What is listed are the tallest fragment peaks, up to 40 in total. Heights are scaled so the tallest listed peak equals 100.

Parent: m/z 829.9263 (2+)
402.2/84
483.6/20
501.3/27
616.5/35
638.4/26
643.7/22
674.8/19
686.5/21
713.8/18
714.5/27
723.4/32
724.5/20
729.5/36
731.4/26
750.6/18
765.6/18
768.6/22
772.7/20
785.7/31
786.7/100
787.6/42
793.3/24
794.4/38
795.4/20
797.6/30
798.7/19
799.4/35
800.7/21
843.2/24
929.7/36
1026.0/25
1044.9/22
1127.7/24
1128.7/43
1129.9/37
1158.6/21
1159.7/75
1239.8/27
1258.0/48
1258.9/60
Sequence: VAETVDDLSLDVPSAK, near certain
Mods: none
Molecular formula: C71H119N17O28
Calculated monoisotopic mass: 1657.8410 Da
Error: -1.8 ppm
Matched intensity: 31%
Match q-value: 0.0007
Precursor neutral mass: 1657.838 Da
Fragment assignments: [(402.2, "y4"), (501.3, "y5"), (616.5, "y6"), (729.5, "y7"), (929.7, "y9"), (1159.7, "y11"), (1258.9, "y12"), (1158.6, "b11"), (1239.8, "b12-H2O")]

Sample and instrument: Species listed for the study: Triticum aestivum and [Pennisetum] glaucum subsp. monodii. Recorded for this sample: extract: total protein, SDS-PAGE pre-fractionated, in-gel tryptic digest. The peptides come from proteins digested with trypsin. Instrument and fragmentation method: LTQ Orbitrap Elite, CID. Expect fragment mass errors of up to 0.5 m/z.